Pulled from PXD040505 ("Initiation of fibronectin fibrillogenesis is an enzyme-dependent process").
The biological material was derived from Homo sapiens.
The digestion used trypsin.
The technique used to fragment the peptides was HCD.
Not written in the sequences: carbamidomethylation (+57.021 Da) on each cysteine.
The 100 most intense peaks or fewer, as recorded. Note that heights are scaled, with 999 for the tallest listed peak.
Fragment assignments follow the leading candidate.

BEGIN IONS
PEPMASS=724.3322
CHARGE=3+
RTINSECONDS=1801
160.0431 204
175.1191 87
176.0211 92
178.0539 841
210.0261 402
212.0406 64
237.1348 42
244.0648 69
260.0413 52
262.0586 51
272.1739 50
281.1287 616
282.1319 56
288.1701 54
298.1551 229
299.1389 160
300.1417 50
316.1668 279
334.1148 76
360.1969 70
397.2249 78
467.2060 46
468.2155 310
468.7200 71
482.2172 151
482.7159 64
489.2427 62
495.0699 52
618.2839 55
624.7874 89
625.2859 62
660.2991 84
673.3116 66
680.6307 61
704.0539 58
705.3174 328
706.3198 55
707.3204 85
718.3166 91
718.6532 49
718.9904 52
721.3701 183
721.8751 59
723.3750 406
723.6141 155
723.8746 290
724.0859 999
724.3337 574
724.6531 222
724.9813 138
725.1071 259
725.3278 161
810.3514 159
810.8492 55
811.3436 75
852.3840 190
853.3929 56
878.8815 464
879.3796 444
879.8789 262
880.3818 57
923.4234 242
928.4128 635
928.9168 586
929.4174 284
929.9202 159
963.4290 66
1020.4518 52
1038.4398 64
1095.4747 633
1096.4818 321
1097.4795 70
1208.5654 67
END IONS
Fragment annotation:
175.1191 → y1 +R
360.1969 → y3 +AN
489.2427 → y4 +E
618.2839 → y5 +E
705.3174 → y6 +S
852.3840 → y7 +F
923.4234 → y8 +A
1038.4398 → y9 +D
1095.4747 → y10 +G
1208.5654 → y11 +I
673.3116 → y12 2+ +H
810.3514 → y14 2+ +NC
878.8815 → y15 2+ +H
928.4128 → y16 2+ +V
316.1668 → b2 +IW[Oxidation]
963.4290 → b7
482.2172 → b7 2+
624.7874 → b10 2+ +IGD
660.2991 → b11 2+ +A
1020.4518 → y9-H2O
298.1551 → b2-H2O
397.2249 → b3-H2O
288.1701 → a2
724.3337 → parent 3+
237.1348 → internal VH
482.7159 → b7 2+ isotope
625.2859 → b10 2+ isotope
706.3198 → y6 isotope
810.8492 → y14 2+ isotope
811.3436 → y14 2+ 2nd isotope
853.3929 → y7 isotope
879.3796 → y15 2+ isotope
879.8789 → y15 2+ 2nd isotope
880.3818 → y15 2+ 3rd isotope
928.9168 → y16 2+ isotope
929.4174 → y16 2+ 2nd isotope
929.9202 → y16 2+ 3rd isotope
1096.4818 → y10 isotope
1097.4795 → y10 2nd isotope
Best hit: IW[Oxidation]VHNCHIGDAFSEEANR
ID confidence: 75%
Other contenders: other (prob. 25%)
Observed mass: 2169.975 Da